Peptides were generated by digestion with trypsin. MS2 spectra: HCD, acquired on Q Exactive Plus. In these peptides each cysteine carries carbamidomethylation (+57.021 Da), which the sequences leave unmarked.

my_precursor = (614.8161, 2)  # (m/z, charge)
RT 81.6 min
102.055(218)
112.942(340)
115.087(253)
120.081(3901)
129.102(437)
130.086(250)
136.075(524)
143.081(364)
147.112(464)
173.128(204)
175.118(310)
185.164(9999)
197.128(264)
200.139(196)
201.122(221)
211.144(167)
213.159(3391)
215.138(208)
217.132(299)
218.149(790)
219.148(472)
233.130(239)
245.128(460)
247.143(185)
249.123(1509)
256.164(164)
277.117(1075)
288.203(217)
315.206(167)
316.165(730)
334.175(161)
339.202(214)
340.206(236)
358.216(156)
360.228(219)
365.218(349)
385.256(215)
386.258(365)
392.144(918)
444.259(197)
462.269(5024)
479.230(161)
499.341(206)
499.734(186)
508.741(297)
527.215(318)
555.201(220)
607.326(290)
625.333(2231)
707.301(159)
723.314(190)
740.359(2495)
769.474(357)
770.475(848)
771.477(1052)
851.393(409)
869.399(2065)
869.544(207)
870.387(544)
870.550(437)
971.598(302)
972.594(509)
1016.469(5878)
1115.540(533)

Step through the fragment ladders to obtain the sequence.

A precursor at m/z 614.8161 with charge 2+ means a neutral mass of 1227.618 Da.

y series, C-terminal end first, starting from the mass of water plus a proton (19.018):
y1 147.112: +128.094 = K
y2 218.149: +71.037 = A
y3 365.218: +147.069 = F
y4 462.269: +97.051 = P
y5 625.333: +163.064 = Y
y6 740.359: +115.026 = D
y7 869.399: +129.040 = E
y8 1016.469: +147.070 = F
y9 1115.540: +99.071 = V
Difference between MH+ and the last y ion: 113.08 = L/I

The b series goes from the N-terminus, and its starting value is a proton (1.007):
b2 213.159: +212.152 = a gap that could be L/I + V
b3 360.228: +147.069 = F

The matching peptide is LVFEDYPFAK; 1227.618 Da is its calculated mass. Note that the steps do not separate L from I.

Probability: 99%
Ion assignments: a2+ 185.164; y8+ 1016.469; y4+ 462.269; imm F 120.081; b2+ 213.159; y6+ 740.359; y5+ 625.333; y7+ 869.399; int FE-CO 249.123; int FE 277.117; int FED 392.144; y2+ 218.149; int PFA 316.165; y9+ 1115.540; imm Y 136.075; int VF-CO 219.148; y1+ 147.112; int PF 245.128; y1-H2O+ 129.102; y7-H2O+ 851.393; y3+ 365.218; int PF-CO 217.132; y8++ 508.741; y1-NH3+ 130.086; y2-NH3+ 201.122; b3+ 360.228; imm E 102.055; y4-H2O+ 444.259; y2-H2O+ 200.139; y8-H2O++ 499.734; int VF 247.143; int YPFA 479.230